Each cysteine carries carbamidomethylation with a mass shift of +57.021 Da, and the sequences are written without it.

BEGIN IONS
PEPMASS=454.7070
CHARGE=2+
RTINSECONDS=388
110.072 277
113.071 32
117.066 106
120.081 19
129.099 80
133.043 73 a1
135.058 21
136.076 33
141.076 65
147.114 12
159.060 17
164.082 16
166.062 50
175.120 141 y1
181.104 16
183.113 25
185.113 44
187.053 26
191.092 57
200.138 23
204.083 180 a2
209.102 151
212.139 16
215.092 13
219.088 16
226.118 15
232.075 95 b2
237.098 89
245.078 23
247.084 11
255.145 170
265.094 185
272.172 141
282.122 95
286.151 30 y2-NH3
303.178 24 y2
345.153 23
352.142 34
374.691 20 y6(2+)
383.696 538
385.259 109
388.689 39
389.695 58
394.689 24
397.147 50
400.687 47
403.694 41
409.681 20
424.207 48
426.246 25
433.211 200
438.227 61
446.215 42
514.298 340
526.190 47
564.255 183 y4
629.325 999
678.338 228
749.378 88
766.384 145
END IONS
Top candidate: CAITCQR (90%)
Modified residues: only the fixed ones | Theoretical neutral mass: 907.4004 Da | Precursor error: -1.1 ppm | Intensity explained: 13% | Bonds covered: 5 of 6 | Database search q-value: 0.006 | Protein match: Pappalysin-2 (PAPPA2, Q9BXP8) | Protein positions: 1419-1425 | Taxon: Homo sapiens | Precursor neutral mass: 907.399 Da

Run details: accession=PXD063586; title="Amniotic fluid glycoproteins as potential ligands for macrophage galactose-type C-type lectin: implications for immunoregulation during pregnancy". Sample: Homo sapiens. The sample: material: amniotic fluid. Protease: trypsin. The peptides were measured on Orbitrap Exploris 480.